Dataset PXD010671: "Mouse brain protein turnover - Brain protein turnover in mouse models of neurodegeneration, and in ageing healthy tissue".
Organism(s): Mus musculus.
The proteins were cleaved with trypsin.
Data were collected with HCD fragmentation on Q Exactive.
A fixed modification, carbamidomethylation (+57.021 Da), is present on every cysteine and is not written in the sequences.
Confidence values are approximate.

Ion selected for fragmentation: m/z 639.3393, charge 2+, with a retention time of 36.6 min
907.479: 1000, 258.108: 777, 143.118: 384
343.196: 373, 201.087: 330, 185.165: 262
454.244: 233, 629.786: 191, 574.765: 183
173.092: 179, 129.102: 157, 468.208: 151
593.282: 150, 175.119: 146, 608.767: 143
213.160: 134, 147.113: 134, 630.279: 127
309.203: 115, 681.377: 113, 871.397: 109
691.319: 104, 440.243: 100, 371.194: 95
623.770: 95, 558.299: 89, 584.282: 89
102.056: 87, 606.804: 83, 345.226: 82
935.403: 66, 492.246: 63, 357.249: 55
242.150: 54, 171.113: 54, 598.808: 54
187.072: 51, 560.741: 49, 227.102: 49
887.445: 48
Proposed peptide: AEGIPELQASEK(+6.02) (prob. 0.70); alternatively other (prob. 0.30)
Measured neutral mass: 1276.664 Da
Fragment ions:
ion	m/z
y4	440.243
y8	907.479
y8^2+	454.244
b2	201.087
b3	258.108
b4	371.194
a2	173.092
a4	343.196
internal GI-CO	143.118
internal GI	171.113
internal EG	187.072
internal PE	227.102
internal LQ	242.150
immonium E	102.056